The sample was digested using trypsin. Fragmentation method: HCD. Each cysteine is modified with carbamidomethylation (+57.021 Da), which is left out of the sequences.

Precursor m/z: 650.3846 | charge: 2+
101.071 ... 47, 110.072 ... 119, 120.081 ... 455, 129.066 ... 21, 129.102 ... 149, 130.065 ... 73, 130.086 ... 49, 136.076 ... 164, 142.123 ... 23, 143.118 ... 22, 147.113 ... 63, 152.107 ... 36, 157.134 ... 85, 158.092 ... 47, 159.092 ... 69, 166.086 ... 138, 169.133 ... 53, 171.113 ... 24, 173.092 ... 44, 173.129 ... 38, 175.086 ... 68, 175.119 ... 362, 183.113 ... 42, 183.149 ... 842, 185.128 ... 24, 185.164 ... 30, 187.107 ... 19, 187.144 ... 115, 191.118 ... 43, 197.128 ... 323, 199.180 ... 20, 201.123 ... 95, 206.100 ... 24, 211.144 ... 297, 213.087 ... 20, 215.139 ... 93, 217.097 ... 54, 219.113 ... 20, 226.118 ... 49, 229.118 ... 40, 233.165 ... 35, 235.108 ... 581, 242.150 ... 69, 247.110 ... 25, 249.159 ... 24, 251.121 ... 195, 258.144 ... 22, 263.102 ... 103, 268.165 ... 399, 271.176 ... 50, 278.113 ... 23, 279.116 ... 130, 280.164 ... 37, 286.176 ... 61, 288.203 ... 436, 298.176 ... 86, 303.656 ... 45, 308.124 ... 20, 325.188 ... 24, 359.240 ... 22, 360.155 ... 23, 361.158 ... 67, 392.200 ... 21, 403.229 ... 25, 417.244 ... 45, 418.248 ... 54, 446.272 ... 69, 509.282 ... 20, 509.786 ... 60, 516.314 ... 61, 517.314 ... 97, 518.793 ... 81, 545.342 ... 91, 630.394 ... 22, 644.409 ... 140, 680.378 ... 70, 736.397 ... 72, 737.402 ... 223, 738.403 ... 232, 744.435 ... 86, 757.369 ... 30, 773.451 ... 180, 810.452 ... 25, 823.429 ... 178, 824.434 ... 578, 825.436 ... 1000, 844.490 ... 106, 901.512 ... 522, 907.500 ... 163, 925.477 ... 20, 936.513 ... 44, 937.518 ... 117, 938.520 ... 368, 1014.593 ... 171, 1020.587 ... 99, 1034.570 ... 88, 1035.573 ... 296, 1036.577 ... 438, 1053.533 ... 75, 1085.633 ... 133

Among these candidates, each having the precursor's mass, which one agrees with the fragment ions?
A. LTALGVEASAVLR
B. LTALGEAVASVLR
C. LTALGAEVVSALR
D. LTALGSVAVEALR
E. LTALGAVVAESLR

Answer: C, LTALGAEVVSALR.

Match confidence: confident
Fragment assignments: 175.119 y1 | 288.203 y2 | 359.240 y3 | 446.272 y4 | 545.342 y5 | 644.409 y6 | 773.451 y7 | 844.490 y8 | 901.512 y9 | 1014.593 y10 | 1085.633 y11 | 215.139 b2 | 286.176 b3 | 158.092 y1-NH3 | 271.176 y2-NH3 | 197.128 b2-H2O | 268.165 b3-H2O | 187.144 a2 | 242.150 internal-ALG | 258.144 internal-VSA